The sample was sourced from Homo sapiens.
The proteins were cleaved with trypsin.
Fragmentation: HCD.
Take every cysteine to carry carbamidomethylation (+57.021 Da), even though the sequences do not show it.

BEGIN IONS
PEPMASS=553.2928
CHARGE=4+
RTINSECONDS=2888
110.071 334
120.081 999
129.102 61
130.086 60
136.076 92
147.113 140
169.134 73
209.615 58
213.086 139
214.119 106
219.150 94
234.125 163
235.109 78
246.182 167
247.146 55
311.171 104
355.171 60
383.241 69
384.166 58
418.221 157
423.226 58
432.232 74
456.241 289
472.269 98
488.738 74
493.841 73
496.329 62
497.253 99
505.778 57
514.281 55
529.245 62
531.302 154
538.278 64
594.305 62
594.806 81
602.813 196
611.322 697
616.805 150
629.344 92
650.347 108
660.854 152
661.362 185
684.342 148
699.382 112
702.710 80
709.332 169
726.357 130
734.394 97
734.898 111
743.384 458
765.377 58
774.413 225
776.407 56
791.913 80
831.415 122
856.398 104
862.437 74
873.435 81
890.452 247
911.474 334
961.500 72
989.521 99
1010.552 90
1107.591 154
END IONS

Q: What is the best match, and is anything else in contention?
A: NFRLPDFVNPVHYDLHVK (0.99)

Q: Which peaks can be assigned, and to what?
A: y1 at 147.113 | y2 at 246.182 | y3 at 383.241 | y4 at 496.329 | y6 at 774.413 | y7 at 911.474 | y7(2+) at 456.241 | y8 at 1010.552 | y8(2+) at 505.778 | y9 at 1107.591 | y10(2+) at 611.322 | y11(2+) at 660.854 | y12(2+) at 734.394 | y13(2+) at 791.913 | y17(3+) at 699.382 | b3 at 418.221 | b3(2+) at 209.615 | b4 at 531.302 | b6 at 743.384 | b7 at 890.452 | b8 at 989.521 | b11(2+) at 650.347 | y1-H2O at 129.102 | y1-NH3 at 130.086 | y10-NH3(2+) at 602.813 | y14-H2O(2+) at 831.415 | b4-NH3 at 514.281 | b6-NH3 at 726.357 | b7-NH3 at 873.435 | a2 at 234.125 | int(PD) at 213.086 | int(VN) at 214.119 | int(FV-CO) at 219.150 | int(FV) at 247.146 | int(VNP) at 311.171 | int(PVHY) at 497.253 | int(HYDL) at 529.245 | imm. H at 110.071 | imm. F at 120.081 | imm. Y at 136.076 | y11(2+) isotope at 661.362 | y12(2+) isotope at 734.898

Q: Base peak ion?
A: m/z: 120.081 | Ion: imm. F | Description: the immonium ion of phenylalanine

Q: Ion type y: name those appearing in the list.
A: y1, y2, y3, y4, y6, y7, y8, y9, y10, y11, y12, y13 and y17.